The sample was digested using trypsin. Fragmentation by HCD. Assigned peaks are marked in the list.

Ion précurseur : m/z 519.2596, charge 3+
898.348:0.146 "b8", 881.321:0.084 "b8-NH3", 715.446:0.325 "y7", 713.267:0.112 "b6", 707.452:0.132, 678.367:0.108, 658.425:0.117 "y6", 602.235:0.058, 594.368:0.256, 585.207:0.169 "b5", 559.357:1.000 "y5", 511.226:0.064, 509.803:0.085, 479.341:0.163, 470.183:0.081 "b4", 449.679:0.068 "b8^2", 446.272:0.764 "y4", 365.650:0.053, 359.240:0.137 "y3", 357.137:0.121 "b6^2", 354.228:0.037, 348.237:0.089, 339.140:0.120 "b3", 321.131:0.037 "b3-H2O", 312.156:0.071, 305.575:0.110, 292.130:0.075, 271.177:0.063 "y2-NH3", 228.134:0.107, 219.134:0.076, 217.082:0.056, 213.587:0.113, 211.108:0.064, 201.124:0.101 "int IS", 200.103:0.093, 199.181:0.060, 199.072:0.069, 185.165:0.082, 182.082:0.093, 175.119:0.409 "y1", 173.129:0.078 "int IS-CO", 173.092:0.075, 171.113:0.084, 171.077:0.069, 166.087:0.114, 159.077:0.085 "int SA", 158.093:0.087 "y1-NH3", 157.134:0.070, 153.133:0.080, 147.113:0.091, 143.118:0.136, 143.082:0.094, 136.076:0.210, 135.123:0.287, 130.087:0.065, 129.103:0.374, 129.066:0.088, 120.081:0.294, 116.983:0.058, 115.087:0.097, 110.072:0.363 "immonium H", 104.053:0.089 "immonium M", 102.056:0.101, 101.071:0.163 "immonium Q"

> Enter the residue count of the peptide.
The peptide is 14 residues long.

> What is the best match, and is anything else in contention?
{"NSHMDQQGVISAIR": 0.99}